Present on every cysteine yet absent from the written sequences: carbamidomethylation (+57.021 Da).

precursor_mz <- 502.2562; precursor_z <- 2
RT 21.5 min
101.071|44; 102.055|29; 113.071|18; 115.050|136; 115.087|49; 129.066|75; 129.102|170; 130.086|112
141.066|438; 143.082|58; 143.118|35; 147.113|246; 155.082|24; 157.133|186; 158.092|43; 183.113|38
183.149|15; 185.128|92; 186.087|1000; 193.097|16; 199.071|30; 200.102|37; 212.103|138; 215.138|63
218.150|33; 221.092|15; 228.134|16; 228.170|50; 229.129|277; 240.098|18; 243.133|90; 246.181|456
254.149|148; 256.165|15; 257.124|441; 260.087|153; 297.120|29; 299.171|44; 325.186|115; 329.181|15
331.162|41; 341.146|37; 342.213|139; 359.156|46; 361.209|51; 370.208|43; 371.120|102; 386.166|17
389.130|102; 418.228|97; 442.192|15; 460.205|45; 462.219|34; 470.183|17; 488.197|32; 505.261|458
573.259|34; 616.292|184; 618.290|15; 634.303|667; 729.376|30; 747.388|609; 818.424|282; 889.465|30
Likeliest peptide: GGAALESGDVK, 99%
Modified residues: none | Chemical formula: C41H70N12O17 | Share of listed intensity explained: 81% | Neutral mass: 1002.498 Da | Order taken from the database: none
Assignments: 101.071 [internal-GA-CO], 102.055 [imm(E)], 115.050 [b2], 115.087 [internal-AA-CO], 129.066 [internal-GA], 129.102 [y1-H2O], 130.086 [y1-NH3], 143.082 [internal-AA], 147.113 [y1], 157.133 [internal-AL-CO], 158.092 [a3], 185.128 [internal-AL], 186.087 [b3], 200.102 [internal-GAA], 215.138 [internal-LE-CO], 228.170 [y2-H2O], 229.129 [a4], 243.133 [internal-LE], 246.181 [y2], 256.165 [internal-AAL], 257.124 [b4], 260.087 [internal-SGD], 342.213 [a5], 359.156 [internal-SGDV], 361.209 [y3], 370.208 [b5], 389.130 [internal-ESGD], 418.228 [y4], 505.261 [y5], 616.292 [y6-H2O], 634.303 [y6], 729.376 [y7-H2O], 747.388 [y7], 818.424 [y8], 889.465 [y9]

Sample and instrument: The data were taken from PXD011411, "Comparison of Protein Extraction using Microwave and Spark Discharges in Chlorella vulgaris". The sample originates from Chlorella vulgaris. Sample details: material: whole cells; treatment: spark discharge; extract: pellet; time: directly processed. Protease: trypsin. Run on Q Exactive, fragmented with HCD.